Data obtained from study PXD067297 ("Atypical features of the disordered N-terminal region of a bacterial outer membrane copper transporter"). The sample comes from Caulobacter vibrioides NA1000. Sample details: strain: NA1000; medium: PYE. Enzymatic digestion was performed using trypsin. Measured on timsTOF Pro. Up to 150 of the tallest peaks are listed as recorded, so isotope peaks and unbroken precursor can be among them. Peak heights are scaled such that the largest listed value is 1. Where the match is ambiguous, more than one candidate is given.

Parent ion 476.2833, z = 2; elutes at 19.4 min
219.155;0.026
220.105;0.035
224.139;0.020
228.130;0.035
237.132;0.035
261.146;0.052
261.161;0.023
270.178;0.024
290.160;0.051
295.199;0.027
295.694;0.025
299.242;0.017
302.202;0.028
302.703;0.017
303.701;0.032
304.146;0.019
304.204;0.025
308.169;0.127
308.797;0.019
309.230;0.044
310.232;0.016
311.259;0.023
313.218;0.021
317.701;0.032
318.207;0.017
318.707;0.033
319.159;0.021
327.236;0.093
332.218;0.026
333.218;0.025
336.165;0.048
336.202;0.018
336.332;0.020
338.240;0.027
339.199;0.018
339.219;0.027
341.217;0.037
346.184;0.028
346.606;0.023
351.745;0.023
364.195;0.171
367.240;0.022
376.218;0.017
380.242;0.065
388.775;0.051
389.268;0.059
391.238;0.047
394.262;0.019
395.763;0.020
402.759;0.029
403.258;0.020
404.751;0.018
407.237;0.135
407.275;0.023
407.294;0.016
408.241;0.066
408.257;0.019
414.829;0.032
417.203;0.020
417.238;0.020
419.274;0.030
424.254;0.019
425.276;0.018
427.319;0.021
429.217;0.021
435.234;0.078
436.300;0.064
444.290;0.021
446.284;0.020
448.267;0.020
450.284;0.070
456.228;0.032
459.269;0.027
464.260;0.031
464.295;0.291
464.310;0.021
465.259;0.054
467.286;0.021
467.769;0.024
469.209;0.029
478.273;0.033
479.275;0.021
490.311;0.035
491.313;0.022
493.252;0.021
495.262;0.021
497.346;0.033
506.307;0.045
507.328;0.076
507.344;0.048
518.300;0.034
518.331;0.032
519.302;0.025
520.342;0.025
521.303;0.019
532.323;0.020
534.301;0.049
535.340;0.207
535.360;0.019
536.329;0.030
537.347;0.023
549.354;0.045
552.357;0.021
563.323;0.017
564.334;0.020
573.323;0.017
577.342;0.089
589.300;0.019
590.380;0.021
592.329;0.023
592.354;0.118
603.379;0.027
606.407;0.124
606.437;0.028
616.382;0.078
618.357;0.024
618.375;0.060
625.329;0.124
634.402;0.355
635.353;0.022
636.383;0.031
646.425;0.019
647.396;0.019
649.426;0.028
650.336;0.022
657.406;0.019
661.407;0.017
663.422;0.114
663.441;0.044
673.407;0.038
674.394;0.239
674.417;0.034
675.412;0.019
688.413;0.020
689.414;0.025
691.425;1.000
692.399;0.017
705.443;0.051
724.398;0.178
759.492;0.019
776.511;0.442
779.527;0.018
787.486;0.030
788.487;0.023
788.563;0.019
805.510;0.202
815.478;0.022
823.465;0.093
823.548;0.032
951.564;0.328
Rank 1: KVVHAVGIE 99%
Chemical formula: C43H74N12O12 | Calculated mass: 950.5549 Da | Precursor mass error: -3.0 ppm | Intensity explained: 49% | Bond coverage: 8 of 8 | Protein: Cell shape-determining protein MreB (mreB, A0A0H3C7V4) | Location: 48-56 | Taxon: Caulobacter vibrioides | Observed mass: 950.552 Da | Cleavage: one end was not made by the enzyme | Residues the ladder does not order: none
Ion assignments: b7 at 691.425, b6 at 634.402, p at 951.564, b4 at 464.295, b7-NH3 at 674.394, b5 at 535.340, y7 at 724.398, int. VVHA at 407.237, int. VHA at 308.169, a6 at 606.407, y6 at 625.329, b3 at 327.236, y8 at 823.465, b6-H2O at 616.382, int. VVHA iso1 at 408.241, a4 at 436.300, y2 at 261.146, b3-H2O at 309.230, b7-H2O at 673.407, int. AVGI at 341.217, int. VH at 237.132, b5-NH3 at 518.300, b6++ at 317.701, b8-NH3 at 787.486, b8++ at 402.759, int. VGI at 270.178, p-NH3++ at 467.769, b8-NH3 iso1 at 788.487, p-H2O++ at 467.286, b4-NH3++ at 224.139, b8++ iso1 at 403.258, y4 at 417.238, b4-H2O at 446.284, int. VVH at 336.202, a3 at 299.242, b3-H2O iso1 at 310.232